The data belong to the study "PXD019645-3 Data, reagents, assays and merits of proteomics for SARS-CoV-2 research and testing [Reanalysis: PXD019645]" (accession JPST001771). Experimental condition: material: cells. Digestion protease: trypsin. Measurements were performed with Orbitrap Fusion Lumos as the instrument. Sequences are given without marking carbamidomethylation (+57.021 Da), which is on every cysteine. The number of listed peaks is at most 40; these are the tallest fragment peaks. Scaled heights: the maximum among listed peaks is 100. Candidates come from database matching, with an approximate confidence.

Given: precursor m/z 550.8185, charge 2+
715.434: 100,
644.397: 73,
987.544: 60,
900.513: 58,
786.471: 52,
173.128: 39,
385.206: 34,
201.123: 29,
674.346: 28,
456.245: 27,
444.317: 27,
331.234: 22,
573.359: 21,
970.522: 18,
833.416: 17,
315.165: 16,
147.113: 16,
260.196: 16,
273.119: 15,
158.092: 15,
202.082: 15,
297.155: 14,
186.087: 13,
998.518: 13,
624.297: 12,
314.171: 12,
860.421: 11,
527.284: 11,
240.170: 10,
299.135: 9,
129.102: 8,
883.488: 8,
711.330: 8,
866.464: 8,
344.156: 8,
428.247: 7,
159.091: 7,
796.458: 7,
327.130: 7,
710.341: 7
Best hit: LSGVDANIAIK
ID confidence: near certain
Modifications: none; Calculated monoisotopic mass: 1099.6237 Da; Error: -1.2 ppm; Cleavages seen: 6 of 10; Precursor neutral mass: 1099.622 Da; Residues whose order the peaks leave open: G3-N7
Assigned peaks:
129.102	y1-H2O
147.113	y1
173.128	a2
201.123	b2
260.196	y2
331.234	y3
444.317	y4
883.488	y9-NH3
900.513	y9
970.522	y10-NH3
987.544	y10